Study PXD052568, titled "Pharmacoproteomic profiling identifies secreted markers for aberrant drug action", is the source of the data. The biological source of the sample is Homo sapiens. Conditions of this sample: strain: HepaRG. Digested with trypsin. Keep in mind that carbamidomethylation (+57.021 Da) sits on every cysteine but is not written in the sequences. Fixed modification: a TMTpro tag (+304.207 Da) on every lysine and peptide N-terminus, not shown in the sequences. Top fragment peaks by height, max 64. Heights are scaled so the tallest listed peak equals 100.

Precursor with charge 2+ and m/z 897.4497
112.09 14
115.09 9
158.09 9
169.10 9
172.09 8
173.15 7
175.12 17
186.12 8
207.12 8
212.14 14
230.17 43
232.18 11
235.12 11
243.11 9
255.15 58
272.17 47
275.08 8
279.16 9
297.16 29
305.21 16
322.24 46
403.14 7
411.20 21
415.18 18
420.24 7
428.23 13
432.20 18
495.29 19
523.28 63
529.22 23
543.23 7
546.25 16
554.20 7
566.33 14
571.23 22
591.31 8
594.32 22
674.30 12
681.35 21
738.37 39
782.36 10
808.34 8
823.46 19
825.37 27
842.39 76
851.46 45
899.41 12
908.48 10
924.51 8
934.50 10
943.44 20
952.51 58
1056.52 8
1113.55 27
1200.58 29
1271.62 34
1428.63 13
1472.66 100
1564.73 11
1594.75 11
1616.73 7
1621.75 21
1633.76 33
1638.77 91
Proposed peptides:
* W[+31.9898]ASGLTPAQNCPR | 90%
Modifications: dioxidation on W1
Calculated mass: 1792.8851 Da
Bond coverage: 11 of 12
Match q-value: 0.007
Protein: Tapasin (TAPBP, O15533)
Protein positions: 105-117
Measured neutral mass: 1792.885 Da
Interpreted peaks: [(842.39, "y7"), (523.28, "b1"), (952.51, "b6"), (255.15, "y2-NH3"), (272.17, "y2"), (851.46, "b5"), (738.37, "b4"), (1271.62, "y12"), (297.16, "PAQ internal"), (1200.58, "y11"), (825.37, "y7-NH3"), (1113.55, "y10"), (529.22, "y4-NH3"), (571.23, "PAQNC internal"), (594.32, "b2"), (681.35, "b3"), (411.20, "PAQN internal"), (943.44, "y8"), (495.29, "a1"), (823.46, "a5"), (415.18, "y3-NH3"), (432.20, "y3"), (175.12, "y1"), (546.25, "y4"), (305.21, "intact tag"), (566.33, "a2"), (112.09, "immonium R-NH3"), (674.30, "y5"), (934.50, "b6-H2O"), (158.09, "y1-NH3"), (169.10, "PA internal"), (243.11, "QN internal"), (275.08, "NC internal"), (1056.52, "y9"), (924.51, "a6"), (403.14, "QNC internal")]